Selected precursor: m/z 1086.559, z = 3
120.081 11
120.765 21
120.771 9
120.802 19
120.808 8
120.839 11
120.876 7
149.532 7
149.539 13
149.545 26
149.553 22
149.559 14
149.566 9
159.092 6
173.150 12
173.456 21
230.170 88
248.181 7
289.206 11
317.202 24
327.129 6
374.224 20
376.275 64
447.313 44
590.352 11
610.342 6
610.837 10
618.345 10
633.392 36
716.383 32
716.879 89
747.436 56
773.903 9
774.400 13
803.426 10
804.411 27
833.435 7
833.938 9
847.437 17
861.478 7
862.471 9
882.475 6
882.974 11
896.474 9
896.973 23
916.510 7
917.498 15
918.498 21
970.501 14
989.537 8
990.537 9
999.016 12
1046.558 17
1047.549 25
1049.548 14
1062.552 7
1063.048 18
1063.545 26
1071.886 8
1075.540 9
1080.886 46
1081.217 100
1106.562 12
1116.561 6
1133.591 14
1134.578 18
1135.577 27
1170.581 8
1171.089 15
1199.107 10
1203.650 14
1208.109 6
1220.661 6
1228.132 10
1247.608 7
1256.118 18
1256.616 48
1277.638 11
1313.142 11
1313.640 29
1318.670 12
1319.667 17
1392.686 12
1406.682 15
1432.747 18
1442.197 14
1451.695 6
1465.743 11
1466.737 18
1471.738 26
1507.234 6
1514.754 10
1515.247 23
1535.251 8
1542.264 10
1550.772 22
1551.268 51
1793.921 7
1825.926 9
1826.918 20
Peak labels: immonium F (120.08), immonium W (159.09), cleaved tag (230.17), a1 (289.21), b1 (317.20), internal PDN (327.13), b2 (374.22), y1 (376.28), y2 (447.31), a4 (590.35), b9^2 (610.84), b4 (618.35), y3 (633.39), b11^2 (716.88), y4 (747.44), b12^2 (773.90), y13-NH3^2 (774.40), b6 (804.41), b13^2 (847.44), y5 (861.48), b14^2 (896.97), b7 (917.50), y6 (918.50), b15^2 (970.50), y7 (989.54), b16^2 (999.02), y8 (1046.56), b17^2 (1063.05), b17^2 isotope (1063.55), precursor-NH3^3 (1080.89), precursor-NH3^3 isotope (1081.22), b18^2 (1106.56), y9-NH3 (1116.56), y9 (1133.59), b20^2 (1170.58), y19^2 (1171.09), b21^2 (1199.11), b9-NH3 (1203.65), b9 (1220.66), b22-NH3^2 (1247.61), b22^2 (1256.12), b22^2 isotope (1256.62), b23^2 (1313.14), b23^2 isotope (1313.64), y11 (1318.67), y11 isotope (1319.67), b11 (1432.75), y12 (1465.74), y12 isotope (1466.74), y15 (1825.93), y15 isotope (1826.92)
Call: [TMT6plex]-SGPFGQ[Deamidated]IFRPDNFVFGQSGAGNNWAK[TMT6plex] [95%]
PTMs: a TMT 6/10/11-plex tag on the N-terminus, deamidation on Q6 and a TMT 6/10/11-plex tag on K26
Formula: C144[13C]8H219N37[15N]2O41
Calculated monoisotopic mass: 3256.6460 Da
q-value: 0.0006
Measured neutral mass: 3256.655 Da
Order not shown by the fragments: P3-F4, G5-Q6, F8-R9, P10-D11

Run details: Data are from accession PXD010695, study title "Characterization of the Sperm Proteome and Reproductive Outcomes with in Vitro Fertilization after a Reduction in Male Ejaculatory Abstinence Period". The sample was obtained from Homo sapiens. Experimental condition: material: sperm from semen; clinical group: normal. Protein digestion was performed with trypsin. Instrument used: Orbitrap Fusion. Fragmentation used: HCD.